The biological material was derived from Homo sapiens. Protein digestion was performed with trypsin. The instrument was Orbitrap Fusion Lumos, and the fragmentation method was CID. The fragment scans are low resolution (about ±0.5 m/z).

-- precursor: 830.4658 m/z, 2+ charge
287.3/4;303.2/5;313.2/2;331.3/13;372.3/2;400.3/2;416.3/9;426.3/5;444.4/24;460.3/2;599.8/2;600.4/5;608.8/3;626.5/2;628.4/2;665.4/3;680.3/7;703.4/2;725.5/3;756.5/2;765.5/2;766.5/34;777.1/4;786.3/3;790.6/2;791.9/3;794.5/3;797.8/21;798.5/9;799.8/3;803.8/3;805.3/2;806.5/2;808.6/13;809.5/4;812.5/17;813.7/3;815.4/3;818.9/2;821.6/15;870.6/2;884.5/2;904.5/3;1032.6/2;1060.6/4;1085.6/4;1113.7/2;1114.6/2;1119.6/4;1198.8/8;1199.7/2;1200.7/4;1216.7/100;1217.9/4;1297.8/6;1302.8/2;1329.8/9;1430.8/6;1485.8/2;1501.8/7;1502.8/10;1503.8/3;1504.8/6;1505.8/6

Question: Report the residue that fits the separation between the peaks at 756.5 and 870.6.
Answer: The residue mass of asparagine (N) is 114.0, which matches the gap of 114.1.

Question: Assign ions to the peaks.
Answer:
703.4 y6
790.6 y7
904.5 y8
1032.6 y9
1119.6 y10
1216.7 y11
608.8 y11^2
1329.8 y12
665.4 y12^2
331.3 b1
444.4 b2
628.4 b4
756.5 b5
870.6 b6
1085.6 b8
1297.8 b10
1485.8 b12
426.3 b2-H2O
416.3 a2
821.6 parent-H2O^2
1217.9 y11+i

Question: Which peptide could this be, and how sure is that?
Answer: (+229.16)-TIPSQNSQIVTSR
Conf.: high

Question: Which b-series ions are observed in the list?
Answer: b1, b2, b4, b5, b6, b8, b10 and b12.

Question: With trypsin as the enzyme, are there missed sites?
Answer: There are none.

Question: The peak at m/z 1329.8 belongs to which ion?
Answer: What appears at m/z 1329.8 is y12, namely the last 12 residues (IPSQNSQIVTSR), charge 1+.

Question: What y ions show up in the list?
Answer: y6, y7, y8, y9, y10, y11 and y12.